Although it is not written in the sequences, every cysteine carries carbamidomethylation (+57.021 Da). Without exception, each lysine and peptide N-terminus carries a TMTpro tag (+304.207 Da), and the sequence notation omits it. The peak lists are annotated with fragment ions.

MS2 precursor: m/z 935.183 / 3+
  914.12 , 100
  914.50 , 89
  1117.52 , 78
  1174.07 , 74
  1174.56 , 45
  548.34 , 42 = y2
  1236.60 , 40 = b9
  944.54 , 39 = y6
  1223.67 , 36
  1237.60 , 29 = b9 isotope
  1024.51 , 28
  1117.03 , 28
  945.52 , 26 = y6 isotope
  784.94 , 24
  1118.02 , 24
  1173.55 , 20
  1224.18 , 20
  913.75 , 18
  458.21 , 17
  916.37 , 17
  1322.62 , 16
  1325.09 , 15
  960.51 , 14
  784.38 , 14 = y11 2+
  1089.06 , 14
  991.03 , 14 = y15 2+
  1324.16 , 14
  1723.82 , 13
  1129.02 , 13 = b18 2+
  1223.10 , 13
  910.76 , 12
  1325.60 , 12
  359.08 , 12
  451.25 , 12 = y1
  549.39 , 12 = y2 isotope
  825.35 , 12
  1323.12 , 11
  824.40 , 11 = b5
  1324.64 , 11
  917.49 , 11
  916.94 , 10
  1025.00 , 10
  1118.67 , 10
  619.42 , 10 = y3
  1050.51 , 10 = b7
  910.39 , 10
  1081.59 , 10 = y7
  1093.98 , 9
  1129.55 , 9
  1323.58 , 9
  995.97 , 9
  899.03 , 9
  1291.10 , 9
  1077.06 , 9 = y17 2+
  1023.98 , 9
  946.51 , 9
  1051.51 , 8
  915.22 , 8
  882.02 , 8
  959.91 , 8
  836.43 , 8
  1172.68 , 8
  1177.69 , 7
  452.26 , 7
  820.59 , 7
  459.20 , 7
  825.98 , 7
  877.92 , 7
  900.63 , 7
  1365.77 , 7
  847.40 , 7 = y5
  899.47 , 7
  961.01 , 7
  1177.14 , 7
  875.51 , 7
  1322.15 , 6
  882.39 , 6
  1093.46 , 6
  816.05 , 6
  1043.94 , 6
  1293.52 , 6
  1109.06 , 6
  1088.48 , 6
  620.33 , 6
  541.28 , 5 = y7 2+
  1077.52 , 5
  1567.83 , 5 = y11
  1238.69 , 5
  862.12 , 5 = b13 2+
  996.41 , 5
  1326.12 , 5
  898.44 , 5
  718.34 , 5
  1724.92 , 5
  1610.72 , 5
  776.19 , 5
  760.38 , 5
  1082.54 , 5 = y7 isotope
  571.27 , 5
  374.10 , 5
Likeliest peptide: M[+15.9949]TVGDIIGEPFEIHPEVAPK, secure, 99%
PTMs: oxidation on M1
Calculated monoisotopic mass: 2802.5123 Da
Intensity explained: 22%
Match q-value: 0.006
Protein match: Oligopeptide transport ATP-binding protein OppF (KY5_5215, A0A291QFJ7)
Location: 154-173
Protein's organism: Streptomyces formicae
Measured neutral mass: 2802.527 Da

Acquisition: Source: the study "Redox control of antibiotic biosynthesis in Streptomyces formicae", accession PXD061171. This sample is of Streptomyces formicae origin. Sample conditions: material: whole-cell biomass; medium: SFM agar; time: 5 days growth. Peptides were produced with trypsin as the protease. Run on Orbitrap Eclipse, fragmented with CID. MS2 resolution: low (0.5 m/z tolerance).